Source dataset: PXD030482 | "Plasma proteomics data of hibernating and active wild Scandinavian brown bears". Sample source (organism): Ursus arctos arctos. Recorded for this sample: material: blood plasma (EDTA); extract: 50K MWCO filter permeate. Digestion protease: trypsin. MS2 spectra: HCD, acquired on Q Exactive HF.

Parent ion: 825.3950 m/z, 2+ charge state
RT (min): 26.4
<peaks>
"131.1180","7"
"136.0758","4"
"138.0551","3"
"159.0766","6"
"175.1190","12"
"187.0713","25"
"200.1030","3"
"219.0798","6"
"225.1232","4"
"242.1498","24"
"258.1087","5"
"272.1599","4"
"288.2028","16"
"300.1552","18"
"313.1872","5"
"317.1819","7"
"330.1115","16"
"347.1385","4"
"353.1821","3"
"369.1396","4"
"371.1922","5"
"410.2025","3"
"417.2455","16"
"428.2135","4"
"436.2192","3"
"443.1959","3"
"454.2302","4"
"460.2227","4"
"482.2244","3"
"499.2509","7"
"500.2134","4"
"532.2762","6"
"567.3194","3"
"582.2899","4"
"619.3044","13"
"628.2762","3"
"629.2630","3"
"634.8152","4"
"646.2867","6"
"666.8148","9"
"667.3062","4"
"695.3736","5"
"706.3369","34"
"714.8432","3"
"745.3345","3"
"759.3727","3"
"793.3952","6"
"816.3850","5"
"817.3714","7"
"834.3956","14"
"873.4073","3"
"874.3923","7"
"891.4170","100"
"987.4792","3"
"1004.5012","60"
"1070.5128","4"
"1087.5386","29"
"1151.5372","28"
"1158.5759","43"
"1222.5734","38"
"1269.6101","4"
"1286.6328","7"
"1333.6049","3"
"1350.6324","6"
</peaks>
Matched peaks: y1 +R = 175.1190, y2 +L = 288.2028, y3 +E = 417.2455, y4 +D = 532.2762, y5 +S = 619.3044, y6 +S = 706.3369, y7 +Q = 834.3956, y8 +G = 891.4170, y9 +L = 1004.5012, y10 +M(+15.99) = 1151.5372, y11 +A = 1222.5734, y12 +Q = 1350.6324, b2 +GE = 187.0713, b3 +L = 300.1552, b4 +Q = 428.2135, b5 +A = 499.2509, b6 +M(+15.99) = 646.2867, b7 +L = 759.3727, b8 +G = 816.3850, y7-NH3 = 817.3714, y8-H2O = 873.4073, y8-NH3 = 874.3923, y9-NH3 = 987.4792, y10-CH4SO = 1087.5386, y11-CH4SO = 1158.5759, y12-CH4SO = 1286.6328, y12-NH3 = 1333.6049, y12-H2O²⁺ = 666.8148, y12-NH3²⁺ = 667.3062, b4-H2O = 410.2025, b5-NH3 = 482.2244, b6-CH4SO = 582.2899, b6-H2O = 628.2762, b6-NH3 = 629.2630, b7-CH4SO = 695.3736, a2 = 159.0766, a3 = 272.1599, p-CH4SO²⁺ = 793.3952, int(QA) = 200.1030, int(AM(+15.99)) = 219.0798, int(LQ) = 242.1498, int(LQA) = 313.1872, int(QAM(+15.99)) = 347.1385, int(ELQ-H2O) = 353.1821, int(ELQ) = 371.1922, int(LQAM(+15.99)) = 460.2227
First choice: GELQAM(+15.99)LGQSSDELR (almost certain, 99%)
Mods: oxidation on M6
Error: +1.7 ppm
Explained intensity: 88%
Order taken from the database: G1-E2